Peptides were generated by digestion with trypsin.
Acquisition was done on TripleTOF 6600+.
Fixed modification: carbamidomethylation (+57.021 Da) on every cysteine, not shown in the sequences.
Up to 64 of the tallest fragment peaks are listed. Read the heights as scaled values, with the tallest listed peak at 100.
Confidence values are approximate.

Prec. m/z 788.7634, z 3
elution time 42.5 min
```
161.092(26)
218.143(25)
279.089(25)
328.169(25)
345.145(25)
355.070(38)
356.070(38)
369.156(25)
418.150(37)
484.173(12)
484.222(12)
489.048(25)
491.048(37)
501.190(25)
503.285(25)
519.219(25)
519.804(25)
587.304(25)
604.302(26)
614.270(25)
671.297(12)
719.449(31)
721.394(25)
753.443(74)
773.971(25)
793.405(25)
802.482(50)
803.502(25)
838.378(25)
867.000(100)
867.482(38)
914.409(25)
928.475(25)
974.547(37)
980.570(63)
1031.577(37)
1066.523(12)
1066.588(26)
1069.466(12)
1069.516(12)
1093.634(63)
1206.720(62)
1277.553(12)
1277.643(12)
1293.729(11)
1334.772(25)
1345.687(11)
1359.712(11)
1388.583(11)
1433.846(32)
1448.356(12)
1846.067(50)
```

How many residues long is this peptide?
21 residues.

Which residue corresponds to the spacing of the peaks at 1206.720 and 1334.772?
Peak-to-peak difference 128.052; matches glutamine (Q), residue mass 128.059.

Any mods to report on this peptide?
No, there is none to report.

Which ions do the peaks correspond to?
503.285 is y4, 980.570 is y8, 1093.634 is y9, 1206.720 is y10, 1334.772 is y11, 1433.846 is y12, 773.971 is y13²⁺, 802.482 is y14²⁺, 867.000 is y15²⁺, 1846.067 is y16, 1031.577 is y18²⁺, 418.150 is b4, 501.190 is b5-H2O, 614.270 is b6-H2O, 914.409 is b9-NH3, 161.092 is a2

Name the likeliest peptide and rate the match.
TSNDTIEGIVQLLNLHLENLK
Estimated confidence: 99%
Other possibilities: none found

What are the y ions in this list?
y4, y8, y9, y10, y11, y12, y13, y14, y15, y16 and y18.

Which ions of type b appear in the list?
b4.

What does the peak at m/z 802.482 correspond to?
The ion observed at m/z 802.482 is y14²⁺. It represents the last 14 residues (GIVQLLNLHLENLK), charge 2+.